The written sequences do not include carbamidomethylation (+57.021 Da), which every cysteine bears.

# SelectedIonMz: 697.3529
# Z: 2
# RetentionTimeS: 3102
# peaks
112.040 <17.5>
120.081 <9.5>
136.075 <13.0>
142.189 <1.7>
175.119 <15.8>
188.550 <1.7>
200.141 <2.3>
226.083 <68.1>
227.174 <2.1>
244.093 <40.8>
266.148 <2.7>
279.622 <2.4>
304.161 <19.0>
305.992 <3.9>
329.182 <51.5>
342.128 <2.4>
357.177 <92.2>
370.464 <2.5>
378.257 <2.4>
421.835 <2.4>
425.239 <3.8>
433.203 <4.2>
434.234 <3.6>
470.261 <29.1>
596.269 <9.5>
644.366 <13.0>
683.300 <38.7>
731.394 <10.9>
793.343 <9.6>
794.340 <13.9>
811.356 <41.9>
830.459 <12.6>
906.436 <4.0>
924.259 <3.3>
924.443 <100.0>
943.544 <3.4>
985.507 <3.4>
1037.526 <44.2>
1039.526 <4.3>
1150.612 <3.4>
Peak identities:
m/z 175.119: y1
m/z 304.161: y2
m/z 433.203: y3
m/z 596.269: y4
m/z 683.300: y5
m/z 811.356: y6
m/z 924.443: y7
m/z 1037.526: y8
m/z 1150.612: y9
m/z 244.093: b2
m/z 357.177: b3
m/z 470.261: b4
m/z 793.343: y6-H2O
m/z 794.340: y6-NH3
m/z 906.436: y7-H2O
m/z 226.083: b2-H2O
m/z 329.182: a3
m/z 227.174: int. LL
m/z 136.075: imm. Y
Proposed peptides: {"[Acetyl]-SNLLLQSYEER": "secure"}
Modifications: acetylation on the N-terminus
Monoisotopic mass: 1392.6885 Da
Mass error: +2.0 ppm
Matched intensity: 85%
From protein: Coiled-coil domain-containing protein 97 (CCDC97, Q96F63)
Location: 221-231
Species: Homo sapiens
Observed mass: 1392.691 Da

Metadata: The sample under study is from Homo sapiens. Fragmentation | HCD.